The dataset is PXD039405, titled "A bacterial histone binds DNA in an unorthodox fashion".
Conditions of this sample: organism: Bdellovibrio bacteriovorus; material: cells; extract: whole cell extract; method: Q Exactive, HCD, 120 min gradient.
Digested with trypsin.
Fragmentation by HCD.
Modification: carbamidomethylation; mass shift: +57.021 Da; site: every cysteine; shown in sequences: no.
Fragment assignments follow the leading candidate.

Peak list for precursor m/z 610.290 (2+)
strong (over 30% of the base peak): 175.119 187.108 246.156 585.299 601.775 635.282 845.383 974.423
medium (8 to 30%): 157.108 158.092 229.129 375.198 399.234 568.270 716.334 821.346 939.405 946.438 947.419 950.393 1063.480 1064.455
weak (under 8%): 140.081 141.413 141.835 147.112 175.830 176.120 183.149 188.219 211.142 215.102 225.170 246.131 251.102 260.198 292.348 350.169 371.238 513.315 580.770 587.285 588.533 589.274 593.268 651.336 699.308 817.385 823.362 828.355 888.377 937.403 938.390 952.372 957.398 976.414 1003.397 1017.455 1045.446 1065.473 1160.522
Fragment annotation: y1-H2O at 157.108, y1-NH3 at 158.092, y1 at 175.119, y2-NH3 at 229.129, y2 at 246.156, a3 at 371.238, y3 at 375.198, b3 at 399.234, b5-NH3 at 568.270, b5 at 585.299, p-NH3++ at 601.775, y5 at 635.282, b6-NH3 at 699.308, b6 at 716.334, a7 at 817.385, y7 at 821.346, b7-NH3 at 828.355, b7 at 845.383, y8 at 950.393, b8-NH3 at 957.398, b8 at 974.423, y9 at 1063.480
Call: RIEADMEEAR
Est. probability: 0.99
Modified residues: none; Formula: C48H82N16O19S; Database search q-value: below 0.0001; Precursor neutral mass: 1218.565 Da; Residues the ladder does not order: A4-D5